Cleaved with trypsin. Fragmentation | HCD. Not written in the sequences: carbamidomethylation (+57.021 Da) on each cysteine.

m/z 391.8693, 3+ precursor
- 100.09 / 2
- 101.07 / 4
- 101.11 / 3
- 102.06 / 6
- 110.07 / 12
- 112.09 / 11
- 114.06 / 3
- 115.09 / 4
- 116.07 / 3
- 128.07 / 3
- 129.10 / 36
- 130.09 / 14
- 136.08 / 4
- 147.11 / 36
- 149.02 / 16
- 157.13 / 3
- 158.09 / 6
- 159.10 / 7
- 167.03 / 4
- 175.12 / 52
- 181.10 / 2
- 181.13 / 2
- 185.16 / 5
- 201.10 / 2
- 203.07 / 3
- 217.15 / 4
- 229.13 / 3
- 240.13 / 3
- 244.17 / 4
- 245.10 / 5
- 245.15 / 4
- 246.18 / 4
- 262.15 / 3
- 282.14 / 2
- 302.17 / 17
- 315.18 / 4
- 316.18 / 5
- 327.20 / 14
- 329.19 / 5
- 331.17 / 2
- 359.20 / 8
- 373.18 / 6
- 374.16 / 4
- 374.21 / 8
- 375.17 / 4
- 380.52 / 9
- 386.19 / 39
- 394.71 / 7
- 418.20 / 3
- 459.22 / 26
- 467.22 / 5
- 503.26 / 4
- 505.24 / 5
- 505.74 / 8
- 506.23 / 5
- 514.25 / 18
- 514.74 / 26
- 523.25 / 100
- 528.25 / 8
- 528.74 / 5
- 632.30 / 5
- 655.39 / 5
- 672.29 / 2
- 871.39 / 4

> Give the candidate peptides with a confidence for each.
  KQEREEAQR (confidence 0.99)

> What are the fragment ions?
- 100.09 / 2 none
- 101.07 / 4 imm. Q
- 101.11 / 3 a1
- 102.06 / 6 imm. E
- 110.07 / 12 none
- 112.09 / 11 imm. R-NH3
- 114.06 / 3 none
- 115.09 / 4 none
- 116.07 / 3 none
- 128.07 / 3 none
- 129.10 / 36 none
- 130.09 / 14 none
- 136.08 / 4 none
- 147.11 / 36 none
- 149.02 / 16 none
- 157.13 / 3 none
- 158.09 / 6 y1-NH3
- 159.10 / 7 none
- 167.03 / 4 none
- 175.12 / 52 y1
- 181.10 / 2 none
- 181.13 / 2 none
- 185.16 / 5 none
- 201.10 / 2 none
- 203.07 / 3 none
- 217.15 / 4 none
- 229.13 / 3 none
- 240.13 / 3 b2-NH3
- 244.17 / 4 none
- 245.10 / 5 none
- 245.15 / 4 none
- 246.18 / 4 none
- 262.15 / 3 none
- 282.14 / 2 none
- 302.17 / 17 none
- 315.18 / 4 none
- 316.18 / 5 none
- 327.20 / 14 none
- 329.19 / 5 none
- 331.17 / 2 none
- 359.20 / 8 none
- 373.18 / 6 none
- 374.16 / 4 none
- 374.21 / 8 y3
- 375.17 / 4 none
- 380.52 / 9 none
- 386.19 / 39 precursor-NH3^3
- 394.71 / 7 y6^2
- 418.20 / 3 none
- 459.22 / 26 y7^2
- 467.22 / 5 none
- 503.26 / 4 y4
- 505.24 / 5 none
- 505.74 / 8 none
- 506.23 / 5 none
- 514.25 / 18 y8-H2O^2
- 514.74 / 26 y8-NH3^2
- 523.25 / 100 y8^2
- 528.25 / 8 none
- 528.74 / 5 none
- 632.30 / 5 y5
- 655.39 / 5 none
- 672.29 / 2 none
- 871.39 / 4 none

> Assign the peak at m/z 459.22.
The peak at m/z 459.22 comes from y7^2, that is, the last 7 residues (EREEAQR), charge 2+.